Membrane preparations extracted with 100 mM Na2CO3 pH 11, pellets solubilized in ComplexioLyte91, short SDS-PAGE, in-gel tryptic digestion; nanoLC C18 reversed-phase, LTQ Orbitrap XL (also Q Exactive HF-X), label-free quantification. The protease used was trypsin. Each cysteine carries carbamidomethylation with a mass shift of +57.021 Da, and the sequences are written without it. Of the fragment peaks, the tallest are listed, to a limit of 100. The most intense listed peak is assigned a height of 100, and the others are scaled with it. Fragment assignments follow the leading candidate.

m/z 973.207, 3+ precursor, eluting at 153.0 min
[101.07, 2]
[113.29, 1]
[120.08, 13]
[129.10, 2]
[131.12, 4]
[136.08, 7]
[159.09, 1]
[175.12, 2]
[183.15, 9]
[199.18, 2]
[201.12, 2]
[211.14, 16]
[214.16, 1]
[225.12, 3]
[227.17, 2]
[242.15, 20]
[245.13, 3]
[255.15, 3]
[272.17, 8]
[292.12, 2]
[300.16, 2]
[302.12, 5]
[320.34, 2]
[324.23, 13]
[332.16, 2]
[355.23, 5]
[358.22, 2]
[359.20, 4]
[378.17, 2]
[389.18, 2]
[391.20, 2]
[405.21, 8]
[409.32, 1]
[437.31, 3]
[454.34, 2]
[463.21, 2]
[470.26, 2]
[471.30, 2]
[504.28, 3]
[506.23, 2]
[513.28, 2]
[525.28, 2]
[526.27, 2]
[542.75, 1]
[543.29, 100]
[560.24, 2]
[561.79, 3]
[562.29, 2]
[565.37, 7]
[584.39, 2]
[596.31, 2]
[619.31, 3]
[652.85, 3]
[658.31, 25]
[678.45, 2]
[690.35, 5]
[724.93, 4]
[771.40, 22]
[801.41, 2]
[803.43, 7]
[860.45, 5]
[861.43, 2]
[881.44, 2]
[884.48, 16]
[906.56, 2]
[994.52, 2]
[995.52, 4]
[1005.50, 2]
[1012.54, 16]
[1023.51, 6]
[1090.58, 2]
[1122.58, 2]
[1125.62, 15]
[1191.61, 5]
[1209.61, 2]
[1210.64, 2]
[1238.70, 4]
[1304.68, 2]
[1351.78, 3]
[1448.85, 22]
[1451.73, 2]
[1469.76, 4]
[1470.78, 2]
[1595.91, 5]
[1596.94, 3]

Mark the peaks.
175.12: y1 +R, 272.17: y2 +P, 359.20: y3 +S, 543.29: y5 +PS, 658.31: y6 +D, 771.40: y7 +L, 884.48: y8 +L, 1012.54: y9 +Q, 1125.62: y10 +L, 1238.70: y11 +L, 1351.78: y12 +L, 1448.85: y13 +P, 724.93: y13 2+, 1595.91: y14 +F, 242.15: b2 +LQ, 405.21: b3 +Y, 504.28: b4 +V, 619.31: b5 +D, 690.35: b6 +A, 803.43: b7 +L, 860.45: b8 +G, 1023.51: b9 +Y, 1122.58: b10 +V, 1209.61: b11 +S, 1469.76: b13 +LF, 255.15: y2-NH3, 525.28: y5-H2O, 526.27: y5-NH3, 994.52: y9-H2O, 995.52: y9-NH3, 225.12: b2-NH3, 1005.50: b9-H2O, 1191.61: b11-H2O, 1304.68: b12-H2O, 1451.73: b13-H2O, 214.16: a2, 183.15: internal PL-CO, 199.18: internal LL-CO, 201.12: internal SL, 211.14: internal PL, 227.17: internal LL, 245.13: internal FP, 300.16: internal DAL, 324.23: internal PLL, 355.23: internal LLQ, 378.17: internal YVD, 391.20: internal QYV, 437.31: internal PLLL, 470.26: internal QLLD, 471.30: internal LFPL, 506.23: internal QYVD, 565.37: internal PLLLQ, 101.07: Q immonium, 120.08: F immonium, 136.08: Y immonium

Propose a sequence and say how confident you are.
LQYVDALGYVSLFPLLLQLLDPSSPR 99%

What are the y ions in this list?
y1, y2, y3, y5, y6, y7, y8, y9, y10, y11, y12, y13 and y14.

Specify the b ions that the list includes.
b2, b3, b4, b5, b6, b7, b8, b9, b10, b11 and b13.

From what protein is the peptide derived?
Mannosyl-oligosaccharide glucosidase (Mogs, Q80UM7), residues 680 to 705.